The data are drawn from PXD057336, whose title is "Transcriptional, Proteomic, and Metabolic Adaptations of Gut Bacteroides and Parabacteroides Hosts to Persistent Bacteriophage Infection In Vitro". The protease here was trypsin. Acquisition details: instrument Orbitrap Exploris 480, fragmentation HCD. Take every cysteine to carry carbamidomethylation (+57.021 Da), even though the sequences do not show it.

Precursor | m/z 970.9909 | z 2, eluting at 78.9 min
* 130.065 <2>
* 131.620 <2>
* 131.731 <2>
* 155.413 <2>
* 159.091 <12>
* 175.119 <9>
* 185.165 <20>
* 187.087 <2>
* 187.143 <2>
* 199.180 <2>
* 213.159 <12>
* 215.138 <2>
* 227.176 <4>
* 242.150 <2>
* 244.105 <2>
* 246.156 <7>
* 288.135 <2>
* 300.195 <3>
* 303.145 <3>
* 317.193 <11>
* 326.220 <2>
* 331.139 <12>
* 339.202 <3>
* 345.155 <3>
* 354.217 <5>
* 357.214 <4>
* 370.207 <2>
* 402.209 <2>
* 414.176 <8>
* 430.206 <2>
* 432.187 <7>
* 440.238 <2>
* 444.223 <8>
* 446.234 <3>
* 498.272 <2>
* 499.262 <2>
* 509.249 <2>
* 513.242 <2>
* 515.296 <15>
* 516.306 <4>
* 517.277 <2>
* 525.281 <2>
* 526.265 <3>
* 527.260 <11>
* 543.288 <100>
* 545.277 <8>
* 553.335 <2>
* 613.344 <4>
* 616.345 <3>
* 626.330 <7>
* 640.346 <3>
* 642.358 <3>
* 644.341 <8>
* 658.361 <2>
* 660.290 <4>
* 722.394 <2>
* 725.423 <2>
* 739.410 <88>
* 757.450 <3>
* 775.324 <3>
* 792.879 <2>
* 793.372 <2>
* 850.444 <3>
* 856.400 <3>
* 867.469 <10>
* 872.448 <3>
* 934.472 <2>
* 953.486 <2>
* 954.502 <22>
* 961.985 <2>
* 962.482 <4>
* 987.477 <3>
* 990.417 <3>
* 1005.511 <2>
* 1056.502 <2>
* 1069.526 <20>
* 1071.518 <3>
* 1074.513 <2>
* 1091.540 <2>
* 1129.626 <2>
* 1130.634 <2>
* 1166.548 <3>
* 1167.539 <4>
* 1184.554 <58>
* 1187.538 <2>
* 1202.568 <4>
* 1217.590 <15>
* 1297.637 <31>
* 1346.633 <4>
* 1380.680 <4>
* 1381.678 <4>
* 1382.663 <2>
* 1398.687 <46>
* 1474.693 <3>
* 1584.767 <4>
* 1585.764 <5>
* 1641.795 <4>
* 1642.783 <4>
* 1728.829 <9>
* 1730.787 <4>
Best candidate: LVSGWTIDDSQPVPEAAR
ID confidence: 99%
Molecular formula: C85H133N23O29
Monoisotopic mass: 1939.9640 Da
Mass error: +1.7 ppm
Explained intensity: 79%
Cleavages seen: 16 of 17
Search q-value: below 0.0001
Measured neutral mass: 1939.967 Da
Order not fixed by the main ion series: L1-V2
Peak annotations: 543.288 -> b5; 739.410 -> y7; 1184.554 -> y11; 1398.687 -> b13; 1297.637 -> y12; 954.502 -> y9; 185.165 -> a2; 1069.526 -> y10; 515.296 -> a5; 213.159 -> b2; 159.091 -> W immonium; 331.139 -> int. SGW; 317.193 -> y3; 867.469 -> y8; 1728.829 -> y16; 175.119 -> y1; 644.341 -> b6; 626.330 -> b6-18; 432.187 -> int. SGWT; 246.156 -> y2; 1585.764 -> y14 isotope; 357.214 -> b4; 1584.767 -> y14; 962.482 -> p-17^2+; 1167.539 -> y11-17; 1202.568 -> b11; 1381.678 -> b13-17; 1641.795 -> y15; 1380.680 -> b13-18; 1166.548 -> y11-18; 339.202 -> b4-18; 872.448 -> b8; 850.444 -> y8-17; 526.265 -> y5-17; 642.358 -> y6; 987.477 -> b9; 856.400 -> y16-17^2+; 345.155 -> int. GWT; 300.195 -> b3; 616.345 -> a6; 446.234 -> y4; 1074.513 -> b10; 430.206 -> int. VSGW; 525.281 -> b5-18; 961.985 -> p-18^2+; 792.879 -> y14^2+; 1056.502 -> b10-18; 187.143 -> int. TI-28; 215.138 -> int. TI; 288.135 -> int. WT
Likely co-fragmented peptide: LLIQQEPDASSFPNGGIR/2 at m/z 971.50, with 227.176 -> b2; 613.344 -> y6; 725.423 -> b6; 934.472 -> y9; 1005.511 -> y10; 1217.590 -> y12; 1346.633 -> y13; 1474.693 -> y14